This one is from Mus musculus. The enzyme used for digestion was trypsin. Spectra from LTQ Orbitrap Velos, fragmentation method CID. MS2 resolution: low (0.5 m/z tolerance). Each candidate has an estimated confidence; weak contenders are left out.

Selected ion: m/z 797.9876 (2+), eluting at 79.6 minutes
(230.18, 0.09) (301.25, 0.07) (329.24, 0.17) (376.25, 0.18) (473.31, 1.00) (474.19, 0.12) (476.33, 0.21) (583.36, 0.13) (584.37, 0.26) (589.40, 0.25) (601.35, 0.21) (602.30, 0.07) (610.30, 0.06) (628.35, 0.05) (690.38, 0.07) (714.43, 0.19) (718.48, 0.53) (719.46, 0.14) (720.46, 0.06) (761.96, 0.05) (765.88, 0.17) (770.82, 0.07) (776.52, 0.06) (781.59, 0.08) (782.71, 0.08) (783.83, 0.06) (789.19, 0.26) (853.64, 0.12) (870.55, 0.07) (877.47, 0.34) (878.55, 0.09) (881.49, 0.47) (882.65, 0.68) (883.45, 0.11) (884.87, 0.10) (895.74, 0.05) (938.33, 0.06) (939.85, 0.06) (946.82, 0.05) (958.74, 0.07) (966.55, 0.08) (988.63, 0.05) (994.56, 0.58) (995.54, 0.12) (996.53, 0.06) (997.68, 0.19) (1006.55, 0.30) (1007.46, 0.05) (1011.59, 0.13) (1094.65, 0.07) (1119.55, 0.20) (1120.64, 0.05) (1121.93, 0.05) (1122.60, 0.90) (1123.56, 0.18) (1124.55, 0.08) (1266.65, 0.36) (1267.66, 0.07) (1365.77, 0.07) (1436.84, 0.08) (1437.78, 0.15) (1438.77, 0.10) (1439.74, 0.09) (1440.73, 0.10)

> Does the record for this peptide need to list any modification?
Modified: yes (a TMT 6/10/11-plex tag on the N-terminus and a TMT 6/10/11-plex tag on K9).

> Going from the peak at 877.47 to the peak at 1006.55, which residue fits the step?
Spacing 129.08 -> glutamate (E), residue mass 129.04.

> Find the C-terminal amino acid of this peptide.
Lysine (K).

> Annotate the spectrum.
376.25 y1
473.31 y2
601.35 y3
714.43 y4
877.47 y5
1006.55 y6
1119.55 y7
1266.65 y8
329.24 b1
476.33 b2
589.40 b3
718.48 b4
881.49 b5
994.56 b6
1122.60 b7
583.36 y3-H2O
584.37 y3-NH3
988.63 y6-H2O
301.25 a1
690.38 a4
966.55 a6
1094.65 a7
789.19 p-H2O^2+
474.19 y2 isotope
602.30 y3 isotope
719.46 b4 isotope
878.55 y5 isotope
995.54 b6 isotope
1007.46 y6 isotope
1120.64 y7 isotope
1123.56 b7 isotope
1267.66 y8 isotope

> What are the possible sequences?
(+229.16)-VFLEYIQPK(+229.16)
Reliability: firm, 99%

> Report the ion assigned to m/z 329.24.
m/z 329.24 = b1; the first residue (V), charge 1+.

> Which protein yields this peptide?
Ubiquitin conjugation factor E4 A (Ube4a, E9Q735), residues 309 to 317.